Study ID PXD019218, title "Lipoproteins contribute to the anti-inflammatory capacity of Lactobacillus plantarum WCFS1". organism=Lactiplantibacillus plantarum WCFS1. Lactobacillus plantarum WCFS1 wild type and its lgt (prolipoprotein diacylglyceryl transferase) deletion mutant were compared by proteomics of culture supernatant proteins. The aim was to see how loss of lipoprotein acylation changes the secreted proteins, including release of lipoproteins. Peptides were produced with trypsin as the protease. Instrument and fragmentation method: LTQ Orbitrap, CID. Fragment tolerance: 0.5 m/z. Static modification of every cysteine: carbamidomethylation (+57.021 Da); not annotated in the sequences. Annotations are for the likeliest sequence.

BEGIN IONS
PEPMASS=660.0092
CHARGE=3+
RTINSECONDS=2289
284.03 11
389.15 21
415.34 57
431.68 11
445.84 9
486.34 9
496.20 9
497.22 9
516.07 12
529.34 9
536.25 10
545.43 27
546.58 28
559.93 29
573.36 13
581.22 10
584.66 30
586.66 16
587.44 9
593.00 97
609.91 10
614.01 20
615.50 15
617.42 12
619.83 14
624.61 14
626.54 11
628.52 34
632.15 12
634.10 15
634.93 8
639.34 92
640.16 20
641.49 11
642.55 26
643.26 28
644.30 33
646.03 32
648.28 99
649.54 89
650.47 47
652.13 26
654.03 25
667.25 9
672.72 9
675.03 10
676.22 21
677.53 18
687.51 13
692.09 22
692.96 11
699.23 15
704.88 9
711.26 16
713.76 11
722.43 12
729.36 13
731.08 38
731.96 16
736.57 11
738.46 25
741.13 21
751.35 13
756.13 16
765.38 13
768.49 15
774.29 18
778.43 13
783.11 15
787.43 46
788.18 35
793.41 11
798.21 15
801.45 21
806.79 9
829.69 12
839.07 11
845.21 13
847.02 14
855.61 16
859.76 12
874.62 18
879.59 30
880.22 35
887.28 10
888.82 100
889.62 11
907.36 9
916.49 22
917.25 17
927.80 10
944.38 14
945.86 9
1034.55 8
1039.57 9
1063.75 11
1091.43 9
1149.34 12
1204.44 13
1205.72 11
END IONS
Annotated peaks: y5 545.43, y7++ +HF 415.34, y8 +D 944.38, y9 +F 1091.43, y9++ 546.58, y12++ +KQI 731.08, y13++ +L 787.43, y14++ +D 845.21, y15++ +S 888.82, y15+++ 593.00, b9 1034.55, b11++ +DH 644.30, b16++ 916.49, b7 or b13++ 774.29
Peptide call: TTSDLKQIFDHFNVNAK (prob. 0.99)
Mods: none | Calculated monoisotopic mass: 1976.9956 Da | Mass error: +5.1 ppm | Matched intensity: 25% | Source protein: Lipase/esterase, subfamily of SGNH-hydrolases (lp_2960, F9US95) | Protein's organism: Lactiplantibacillus plantarum | Precursor neutral mass: 1977.006 Da | Residues the ladder does not order: K6-I8, N13-A16